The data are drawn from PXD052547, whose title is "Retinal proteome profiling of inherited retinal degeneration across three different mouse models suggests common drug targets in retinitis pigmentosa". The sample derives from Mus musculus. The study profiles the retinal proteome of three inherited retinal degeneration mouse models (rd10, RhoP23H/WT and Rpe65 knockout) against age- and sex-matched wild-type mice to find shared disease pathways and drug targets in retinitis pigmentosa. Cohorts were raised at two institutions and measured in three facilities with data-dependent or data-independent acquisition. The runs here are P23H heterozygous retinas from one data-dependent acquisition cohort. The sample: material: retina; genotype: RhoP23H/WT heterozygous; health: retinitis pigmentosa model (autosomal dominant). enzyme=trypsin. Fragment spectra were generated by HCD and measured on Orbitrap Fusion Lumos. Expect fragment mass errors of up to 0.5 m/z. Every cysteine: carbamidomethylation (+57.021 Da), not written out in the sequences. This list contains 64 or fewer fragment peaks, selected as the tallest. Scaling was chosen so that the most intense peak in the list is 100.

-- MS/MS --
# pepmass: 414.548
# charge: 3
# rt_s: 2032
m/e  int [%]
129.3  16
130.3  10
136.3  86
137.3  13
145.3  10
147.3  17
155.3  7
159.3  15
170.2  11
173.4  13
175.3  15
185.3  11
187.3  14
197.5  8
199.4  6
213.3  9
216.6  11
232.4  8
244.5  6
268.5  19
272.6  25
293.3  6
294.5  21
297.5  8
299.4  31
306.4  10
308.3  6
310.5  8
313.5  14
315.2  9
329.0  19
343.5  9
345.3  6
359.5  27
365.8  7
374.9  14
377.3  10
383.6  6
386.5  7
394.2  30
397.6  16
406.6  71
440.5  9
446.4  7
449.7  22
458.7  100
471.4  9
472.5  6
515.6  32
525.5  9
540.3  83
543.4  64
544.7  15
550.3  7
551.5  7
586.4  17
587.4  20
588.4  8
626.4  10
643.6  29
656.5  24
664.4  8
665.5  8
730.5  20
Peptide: ATEGPEAAGLTPK - 90%
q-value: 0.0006; Species: Mus musculus; Precursor neutral mass: 1240.622 Da; Stretches of unproven order: A1-T2, E3-G4
Assignments:
129.3  y1-H2O
145.3  a2
147.3  y1
155.3  b2-H2O
173.4  b2
244.5  y2
293.3  b6(2+)
329.0  b7(2+)
345.3  y3
359.5  b4
394.2  y8(2+)
440.5  y4-H2O or b10-H2O(2+)
449.7  b10(2+)
458.7  y4
515.6  y5
656.5  b7